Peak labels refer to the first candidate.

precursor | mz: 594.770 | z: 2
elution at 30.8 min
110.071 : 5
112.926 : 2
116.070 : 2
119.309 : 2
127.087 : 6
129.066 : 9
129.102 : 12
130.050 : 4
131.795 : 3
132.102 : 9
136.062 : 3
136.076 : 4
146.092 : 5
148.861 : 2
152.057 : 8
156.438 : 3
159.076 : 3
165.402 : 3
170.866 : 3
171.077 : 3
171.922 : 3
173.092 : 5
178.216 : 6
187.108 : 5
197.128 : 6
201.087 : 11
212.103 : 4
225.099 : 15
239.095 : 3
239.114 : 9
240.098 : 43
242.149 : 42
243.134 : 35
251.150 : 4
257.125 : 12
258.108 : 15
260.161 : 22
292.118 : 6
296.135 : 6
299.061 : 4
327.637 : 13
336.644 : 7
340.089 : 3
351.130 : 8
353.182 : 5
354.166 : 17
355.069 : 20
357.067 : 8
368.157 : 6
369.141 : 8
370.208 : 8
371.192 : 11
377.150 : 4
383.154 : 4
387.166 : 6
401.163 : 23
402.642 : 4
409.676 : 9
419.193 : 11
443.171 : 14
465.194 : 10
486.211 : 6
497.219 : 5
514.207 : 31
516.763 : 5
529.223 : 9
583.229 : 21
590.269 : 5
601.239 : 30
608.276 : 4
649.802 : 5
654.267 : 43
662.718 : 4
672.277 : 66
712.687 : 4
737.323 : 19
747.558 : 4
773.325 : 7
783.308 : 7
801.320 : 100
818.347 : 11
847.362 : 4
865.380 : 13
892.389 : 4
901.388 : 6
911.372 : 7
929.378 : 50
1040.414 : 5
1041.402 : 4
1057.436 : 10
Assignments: y1 +L = 132.10 | y2 +Q = 260.16 | b2 +SH = 225.10 | b3 +A = 296.14 | b4 +M[Oxidation] = 443.17 | b5 +A = 514.21 | b6 +S = 601.24 | b7 +A = 672.28 | b7++ = 336.64 | b8 +E = 801.32 | b8++ = 401.16 | b9 +Q = 929.38 | b9++ = 465.19 | b10 +Q = 1057.44 | b10++ = 529.22 | y2-H2O = 242.15 | y2-NH3 = 243.13 | y3-H2O = 370.21 | y3-NH3 = 371.19 | b6-H2O = 583.23 | b6-H2O++ = 292.12 | b7-CH4SO = 608.28 | b7-H2O = 654.27 | b7-H2O++ = 327.64 | b8-CH4SO = 737.32 | b8-H2O = 783.31 | b9-CH4SO = 865.38 | b9-H2O = 911.37 | b10-NH3 = 1040.41 | a5 = 486.21 | a8 = 773.33 | a9 = 901.39 | internal AS = 159.08 | internal AE-CO = 173.09 | internal AE = 201.09 | internal EQ-H2O = 240.10 | internal QQ = 257.13 | internal EQ = 258.11 | internal AM[Oxidation]AS = 377.15 | H immonium = 110.07
Match: SHAM[Oxidation]ASAEQQL
Estimated probability: 99%
Runners-up: none
PTMs: oxidation on M4; Calculated monoisotopic mass: 1187.5241 Da; Intensity explained: 73%; Cleavages seen: 9 of 10; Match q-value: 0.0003; Protein match: Dual E2 ubiquitin-conjugating enzyme/E3 ubiquitin-protein ligase BIRC6 (BIRC6, Q9NR09); Protein's organism: Homo sapiens; Precursor neutral mass: 1187.525 Da

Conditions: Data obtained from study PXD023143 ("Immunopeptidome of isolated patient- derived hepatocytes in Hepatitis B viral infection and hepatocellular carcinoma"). Organism(s): Homo sapiens. The sample: extract: HLA-I bound peptides (immunoprecipitation). Prep note: protease digestion skipped. Instrument used: Orbitrap Fusion Lumos. Fragmentation used: HCD.